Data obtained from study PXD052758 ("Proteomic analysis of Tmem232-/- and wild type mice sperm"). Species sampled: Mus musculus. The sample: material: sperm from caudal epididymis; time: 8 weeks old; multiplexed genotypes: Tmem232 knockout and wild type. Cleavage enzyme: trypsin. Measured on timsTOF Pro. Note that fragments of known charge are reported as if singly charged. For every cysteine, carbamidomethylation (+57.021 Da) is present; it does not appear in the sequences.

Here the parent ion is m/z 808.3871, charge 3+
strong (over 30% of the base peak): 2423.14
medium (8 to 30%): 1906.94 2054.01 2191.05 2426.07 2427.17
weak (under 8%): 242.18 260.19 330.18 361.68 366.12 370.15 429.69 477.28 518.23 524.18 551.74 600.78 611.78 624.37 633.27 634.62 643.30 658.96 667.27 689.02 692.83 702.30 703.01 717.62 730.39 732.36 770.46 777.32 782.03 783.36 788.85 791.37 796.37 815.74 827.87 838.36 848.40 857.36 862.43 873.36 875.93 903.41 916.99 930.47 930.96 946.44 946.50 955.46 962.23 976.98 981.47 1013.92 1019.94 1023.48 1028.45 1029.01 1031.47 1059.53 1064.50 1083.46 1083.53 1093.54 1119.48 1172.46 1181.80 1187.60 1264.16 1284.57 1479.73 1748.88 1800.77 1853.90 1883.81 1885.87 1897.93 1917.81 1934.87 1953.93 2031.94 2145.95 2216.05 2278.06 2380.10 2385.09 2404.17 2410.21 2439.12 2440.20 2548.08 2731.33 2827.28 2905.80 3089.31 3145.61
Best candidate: TMHFGTPTAYEKECFTYVLK
Assignment confidence: 99%
Modified residues: only the fixed ones
Formula: C111H163N25O32S2
Theoretical neutral mass: 2422.1337 Da
Precursor error: +2.4 ppm
Explained intensity: 49%
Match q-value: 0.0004
Taxon: Mus musculus
Measured neutral mass: 2422.139 Da
Peaks accounted for: prec 2423.14; y18 2191.05; y17 2054.01; y16 1906.94; y8 1059.53; b3 370.15; y11 1479.73; b16-H2O 1883.81; y9 1187.60; y2 260.19; y6 770.46; y7 930.47; b15 1800.77; b18-H2O 2145.95; y14 1748.88